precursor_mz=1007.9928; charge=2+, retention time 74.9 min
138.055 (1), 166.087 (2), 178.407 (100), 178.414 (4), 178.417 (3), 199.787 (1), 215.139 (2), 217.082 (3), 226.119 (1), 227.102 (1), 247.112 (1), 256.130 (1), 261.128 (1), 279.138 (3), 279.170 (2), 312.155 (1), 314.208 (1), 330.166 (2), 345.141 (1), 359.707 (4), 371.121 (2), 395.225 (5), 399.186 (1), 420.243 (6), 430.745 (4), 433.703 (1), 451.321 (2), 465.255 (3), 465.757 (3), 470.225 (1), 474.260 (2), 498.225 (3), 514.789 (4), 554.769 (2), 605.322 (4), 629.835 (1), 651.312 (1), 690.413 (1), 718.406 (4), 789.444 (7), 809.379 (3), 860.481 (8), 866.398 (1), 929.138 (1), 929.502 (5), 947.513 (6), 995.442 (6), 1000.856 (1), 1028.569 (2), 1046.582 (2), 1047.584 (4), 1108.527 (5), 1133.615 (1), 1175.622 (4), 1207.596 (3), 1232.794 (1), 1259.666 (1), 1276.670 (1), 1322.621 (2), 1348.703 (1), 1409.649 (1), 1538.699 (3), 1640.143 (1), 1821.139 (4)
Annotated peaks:
  279.138 y2 +M[Oxidation]L
  420.243 b1 +[TMTpro]-D
  651.312 b3 +C[Carbamidomethyl]A
  809.379 b5 +SA
  866.398 b6 +G
  995.442 b7 +E
  1108.527 b8 +L
  1207.596 b9 +V
  1322.621 b10 +D
  1409.649 b11 +S
  1538.699 b12 +E
  215.139 y2-CH4SO
  261.128 y2-H2O
  314.208 y3-CH4SO
Best match: [TMTpro]-DC[Carbamidomethyl]ASAGELVDSEVVM[Oxidation]L - probable, 90%
PTMs: a TMTpro tag on the N-terminus, carbamidomethylation on C2 and oxidation on M15
Formula: C77[13C]7H140N18[15N]2O32S2
Calculated monoisotopic mass: 2013.9559 Da
Error: +7.5 ppm
Bonds covered: 11 of 15
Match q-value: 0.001
Taxon: Homo sapiens
Termini: one end was not made by the enzyme

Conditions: organism=Homo sapiens. Sample conditions: strain: HCT116; material: cell lysate; extract: soluble fraction after 48-58 °C heat gradient; multiplexed treatments: water control, O-acetyl-ADP-ribose, ADP-ribose, nicotinamide, NAD, AMP (1 mM each). The protease here was trypsin. Recorded with HCD fragmentation (instrument: Orbitrap Fusion Lumos).